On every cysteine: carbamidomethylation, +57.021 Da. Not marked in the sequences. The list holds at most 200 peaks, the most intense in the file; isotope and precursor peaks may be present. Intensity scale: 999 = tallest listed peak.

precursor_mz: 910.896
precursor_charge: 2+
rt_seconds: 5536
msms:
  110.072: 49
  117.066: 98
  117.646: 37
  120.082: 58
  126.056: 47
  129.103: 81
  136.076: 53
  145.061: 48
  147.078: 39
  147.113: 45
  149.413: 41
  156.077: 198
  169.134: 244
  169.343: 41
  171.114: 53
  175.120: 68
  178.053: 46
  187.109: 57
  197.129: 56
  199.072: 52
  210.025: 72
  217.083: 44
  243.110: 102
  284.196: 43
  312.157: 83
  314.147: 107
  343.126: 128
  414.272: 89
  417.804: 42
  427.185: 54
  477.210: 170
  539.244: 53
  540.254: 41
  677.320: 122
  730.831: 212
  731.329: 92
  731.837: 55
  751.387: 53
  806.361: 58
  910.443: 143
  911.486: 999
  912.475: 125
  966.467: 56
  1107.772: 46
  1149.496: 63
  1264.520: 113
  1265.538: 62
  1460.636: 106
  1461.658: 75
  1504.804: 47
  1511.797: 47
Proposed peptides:
* ESGSPVDDDLESIYASH - 0.99
Modifications: none
Formula: C76H113N19O33
Calculated monoisotopic mass: 1819.7748 Da
Bond coverage: 10 of 16
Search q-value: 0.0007
Observed mass: 1819.777 Da
Peptide ends: one end was not made by the enzyme
Peak labels: 110.07 immonium H, 117.07 internal SG-CO, 136.08 immonium Y, 145.06 internal SG, 156.08 y1, 169.13 internal PV-CO, 197.13 internal PV, 199.07 b2-H2O, 217.08 b2, 243.11 y2, 312.16 internal PVD, 314.15 y3, 343.13 b4-H2O, 427.19 internal PVDD, 477.21 y4, 539.24 b6-H2O, 677.32 y6, 730.83 y13^2, 731.33 y13^2 isotope, 731.84 y13^2 2nd isotope, 806.36 y7, 1149.50 y10, 1264.52 y11, 1460.64 y13

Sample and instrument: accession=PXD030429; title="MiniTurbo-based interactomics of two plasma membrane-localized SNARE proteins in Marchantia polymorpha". Species of origin: Marchantia polymorpha. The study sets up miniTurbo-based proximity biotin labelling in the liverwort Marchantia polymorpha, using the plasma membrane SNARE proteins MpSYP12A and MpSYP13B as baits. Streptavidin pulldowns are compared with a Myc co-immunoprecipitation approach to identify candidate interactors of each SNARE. Digested with trypsin. Acquisition details: instrument Q Exactive, fragmentation HCD.